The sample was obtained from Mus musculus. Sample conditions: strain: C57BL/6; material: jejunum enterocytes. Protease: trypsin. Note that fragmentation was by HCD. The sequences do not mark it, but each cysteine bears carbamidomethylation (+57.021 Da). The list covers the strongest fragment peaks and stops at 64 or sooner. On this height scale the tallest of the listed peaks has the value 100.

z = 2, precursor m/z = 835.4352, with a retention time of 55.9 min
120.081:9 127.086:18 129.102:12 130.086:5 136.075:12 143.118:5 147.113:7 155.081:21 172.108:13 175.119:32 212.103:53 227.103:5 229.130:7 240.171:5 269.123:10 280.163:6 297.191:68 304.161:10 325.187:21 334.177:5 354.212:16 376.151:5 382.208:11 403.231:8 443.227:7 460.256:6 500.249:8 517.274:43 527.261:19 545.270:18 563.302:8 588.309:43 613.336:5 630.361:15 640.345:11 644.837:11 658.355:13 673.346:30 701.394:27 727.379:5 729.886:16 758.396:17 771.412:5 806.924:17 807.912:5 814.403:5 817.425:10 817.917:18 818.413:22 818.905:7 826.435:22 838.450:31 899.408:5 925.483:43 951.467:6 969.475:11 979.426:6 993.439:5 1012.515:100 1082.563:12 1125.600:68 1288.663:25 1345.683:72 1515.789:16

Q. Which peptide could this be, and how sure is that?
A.
  GPGLGYLSSHIANVER | 99%

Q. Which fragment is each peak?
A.
1012.515,y9
1345.683,y12
297.191,a4
1125.600,y10
212.103,b3
588.309,y5
517.274,y4
925.483,y8
175.119,y1
838.450,y7
673.346,y12^2
701.394,y6
1288.663,y11
826.435,precursor-H2O^2
325.187,b4
155.081,b2
527.261,b6-H2O
127.086,a2
545.270,b6
758.396,y14^2
806.924,y15^2
729.886,y13^2
1515.789,y14
354.212,a5
630.361,a7
658.355,b7
136.075,immonium Y
1082.563,b11
382.208,b5
640.345,b7-H2O
969.475,b10
644.837,y11^2
304.161,y2
500.249,y4-NH3
403.231,y3
563.302,y10^2
951.467,b10-H2O
814.403,b9-H2O
727.379,b8-H2O
334.177,int LGY

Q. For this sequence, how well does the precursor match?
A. With a calculated m/z of 835.4365, the error comes to -1.5 ppm.

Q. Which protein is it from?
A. Gelsolin (Gsn, P13020), residues 402 to 417.

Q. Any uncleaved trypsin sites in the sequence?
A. None were missed.